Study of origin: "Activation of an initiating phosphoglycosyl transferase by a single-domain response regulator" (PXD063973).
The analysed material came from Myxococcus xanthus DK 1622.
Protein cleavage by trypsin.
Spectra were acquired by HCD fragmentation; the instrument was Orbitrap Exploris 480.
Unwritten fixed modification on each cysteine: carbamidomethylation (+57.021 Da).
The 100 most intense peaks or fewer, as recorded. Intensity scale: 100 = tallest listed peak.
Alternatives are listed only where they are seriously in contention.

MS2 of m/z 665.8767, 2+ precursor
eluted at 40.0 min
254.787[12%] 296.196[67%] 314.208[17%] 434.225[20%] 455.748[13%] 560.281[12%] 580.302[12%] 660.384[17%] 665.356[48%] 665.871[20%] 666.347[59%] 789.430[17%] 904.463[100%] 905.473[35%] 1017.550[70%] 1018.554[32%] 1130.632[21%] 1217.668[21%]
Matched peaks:
y4: 434.225
y7 +EIL: 789.430
y8 +D: 904.463
y9 +L: 1017.550
y10 +L: 1130.632
y11 +S: 1217.668
b3 +LSL: 314.208
b3-18: 296.196
y8 M+1: 905.473
y9 M+1: 1018.554
Top hit: LSLLDEILSEAK
Confidence: 0.99
Competing matches: none close
Molecular formula: C59H103N13O21; Monoisotopic mass: 1329.7391 Da; Precursor mass error: -0.2 ppm; Backbone bonds with an ion: 6 of 11; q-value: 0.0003; Source protein: Type VI secretion protein (MXAN_4808, Q1D304); Location: 19-30; Taxon: Myxococcus xanthus; Measured neutral mass: 1329.739 Da; Termini: one end was not made by the enzyme; Residues the ladder does not order: E6-L8, S9-K12